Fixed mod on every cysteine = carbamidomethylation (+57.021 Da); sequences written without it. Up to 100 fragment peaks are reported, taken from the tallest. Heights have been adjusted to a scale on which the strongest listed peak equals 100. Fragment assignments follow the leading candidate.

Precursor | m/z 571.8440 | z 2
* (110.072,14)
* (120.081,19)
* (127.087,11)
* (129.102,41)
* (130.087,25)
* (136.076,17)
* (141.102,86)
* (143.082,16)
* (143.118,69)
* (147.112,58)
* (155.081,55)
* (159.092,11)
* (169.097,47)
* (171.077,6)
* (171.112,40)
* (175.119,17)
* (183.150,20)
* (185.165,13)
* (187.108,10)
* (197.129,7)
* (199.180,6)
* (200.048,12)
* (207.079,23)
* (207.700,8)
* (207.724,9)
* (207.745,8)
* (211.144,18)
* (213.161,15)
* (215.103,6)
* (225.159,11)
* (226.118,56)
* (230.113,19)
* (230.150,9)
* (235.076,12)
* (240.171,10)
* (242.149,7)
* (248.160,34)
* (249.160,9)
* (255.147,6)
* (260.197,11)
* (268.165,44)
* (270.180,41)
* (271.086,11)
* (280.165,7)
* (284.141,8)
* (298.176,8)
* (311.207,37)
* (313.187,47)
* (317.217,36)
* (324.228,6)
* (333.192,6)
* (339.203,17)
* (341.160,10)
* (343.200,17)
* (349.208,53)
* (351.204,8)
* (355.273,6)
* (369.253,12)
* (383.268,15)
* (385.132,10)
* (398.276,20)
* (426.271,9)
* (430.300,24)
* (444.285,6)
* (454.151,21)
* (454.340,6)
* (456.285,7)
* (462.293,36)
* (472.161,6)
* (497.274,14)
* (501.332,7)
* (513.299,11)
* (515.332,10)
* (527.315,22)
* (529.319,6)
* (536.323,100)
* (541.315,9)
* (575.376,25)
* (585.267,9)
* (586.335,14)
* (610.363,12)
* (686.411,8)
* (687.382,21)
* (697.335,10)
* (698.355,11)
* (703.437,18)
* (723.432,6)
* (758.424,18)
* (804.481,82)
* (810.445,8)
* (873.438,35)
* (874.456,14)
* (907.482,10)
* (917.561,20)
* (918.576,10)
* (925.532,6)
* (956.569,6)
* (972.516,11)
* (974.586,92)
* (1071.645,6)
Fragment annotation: 129.102 -> y1-H2O | 130.087 -> y1-NH3 | 141.102 -> a2 | 147.112 -> y1 | 169.097 -> b2 | 226.118 -> b3 | 230.150 -> y2-H2O | 248.160 -> y2 | 268.165 -> internal-PGL | 311.207 -> a4 | 339.203 -> b4 | 349.208 -> y3 | 444.285 -> y4-H2O | 462.293 -> y4 | 497.274 -> internal-PGLTQ | 527.315 -> y10-H2O²⁺ | 536.323 -> y10²⁺ | 575.376 -> y5 | 686.411 -> y6-NH3 | 703.437 -> y6 | 804.481 -> y7 | 917.561 -> y8 | 956.569 -> y9-H2O | 974.586 -> y9 | 1071.645 -> y10
What it could be:
1) APGLTQILTTK (50%)
2) APGLTQLLTTK (50%)
Precursor neutral mass: 1141.673 Da

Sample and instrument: Digested with trypsin. Spectra were acquired by HCD fragmentation; the instrument was Q Exactive.